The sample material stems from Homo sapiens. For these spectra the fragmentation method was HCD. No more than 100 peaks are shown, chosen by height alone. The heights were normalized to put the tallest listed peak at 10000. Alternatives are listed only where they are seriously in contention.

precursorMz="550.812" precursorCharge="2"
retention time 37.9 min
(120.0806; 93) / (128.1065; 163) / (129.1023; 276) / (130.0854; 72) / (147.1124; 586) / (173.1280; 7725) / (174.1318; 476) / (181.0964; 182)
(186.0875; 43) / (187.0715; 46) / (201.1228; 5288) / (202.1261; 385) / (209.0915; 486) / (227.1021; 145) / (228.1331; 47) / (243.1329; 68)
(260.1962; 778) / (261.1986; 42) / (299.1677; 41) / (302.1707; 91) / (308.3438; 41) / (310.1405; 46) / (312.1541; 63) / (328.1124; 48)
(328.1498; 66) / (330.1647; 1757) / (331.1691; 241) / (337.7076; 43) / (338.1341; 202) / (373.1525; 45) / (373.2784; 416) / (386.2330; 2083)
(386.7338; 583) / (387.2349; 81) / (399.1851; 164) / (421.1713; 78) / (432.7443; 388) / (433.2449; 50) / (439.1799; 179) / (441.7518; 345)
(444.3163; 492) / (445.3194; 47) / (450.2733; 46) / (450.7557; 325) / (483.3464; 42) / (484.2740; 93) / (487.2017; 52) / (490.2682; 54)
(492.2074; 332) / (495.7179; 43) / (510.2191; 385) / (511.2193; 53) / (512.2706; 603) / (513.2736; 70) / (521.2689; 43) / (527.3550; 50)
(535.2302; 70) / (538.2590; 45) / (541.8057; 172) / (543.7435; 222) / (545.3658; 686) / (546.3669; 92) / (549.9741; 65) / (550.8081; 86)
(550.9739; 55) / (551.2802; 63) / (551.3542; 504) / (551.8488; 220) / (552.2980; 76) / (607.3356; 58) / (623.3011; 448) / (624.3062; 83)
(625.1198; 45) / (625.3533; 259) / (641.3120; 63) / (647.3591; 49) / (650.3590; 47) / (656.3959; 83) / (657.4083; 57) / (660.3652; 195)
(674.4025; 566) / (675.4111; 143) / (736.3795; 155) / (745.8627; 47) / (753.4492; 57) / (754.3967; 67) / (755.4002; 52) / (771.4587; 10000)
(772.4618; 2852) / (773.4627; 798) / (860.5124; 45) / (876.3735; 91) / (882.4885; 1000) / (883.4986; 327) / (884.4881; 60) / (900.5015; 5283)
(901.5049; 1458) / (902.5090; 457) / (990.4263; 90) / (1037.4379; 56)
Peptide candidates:
- SIEPETAIIK [0.99]
Mods: none
Molecular formula: C49H85N11O17
Monoisotopic mass: 1099.6125 Da
Intensity explained: 89%
Protein's organism: Homo sapiens
Precursor neutral mass: 1099.609 Da
Stretches of unproven order: S1-I2
Fragment assignments: y1 = 147.1124; y2 = 260.1962; y3 = 373.2784; y4 = 444.3163; y5 = 545.3658; y6 = 674.4025; y6^2 = 337.7076; y7 = 771.4587; y7^2 = 386.2330; y8 = 900.5015; y8^2 = 450.7557; b2 = 201.1228; b3 = 330.1647; y1-18 = 129.1023; y1-17 = 130.0854; y5-18 = 527.3550; y6-18 = 656.3959; y7-18 = 753.4492; y8-18 = 882.4885; y8-18^2 = 441.7518; b3-18 = 312.1541; a2 = 173.1280; a3 = 302.1707; prec-18^2 = 541.8057; prec^2 = 550.8081; internal EP-18 = 209.0915; internal EP = 227.1021; internal IE = 243.1329; internal PET-18 = 310.1405; internal PET = 328.1498; internal PETA = 399.1851; internal PETAI = 512.2706; internal PETAII = 625.3533; a2 M+1 = 174.1318; b2 M+1 = 202.1261; y2 M+1 = 261.1986; b3 M+1 = 331.1691; y7^2 M+1 = 386.7338; y7^2 M+2 = 387.2349; y4 M+1 = 445.3194; internal PETAI M+1 = 513.2736; y5 M+1 = 546.3669; y6 M+1 = 675.4111; y7 M+1 = 772.4618; y7 M+2 = 773.4627; y8-18 M+1 = 883.4986; y8 M+1 = 901.5049; y8 M+2 = 902.5090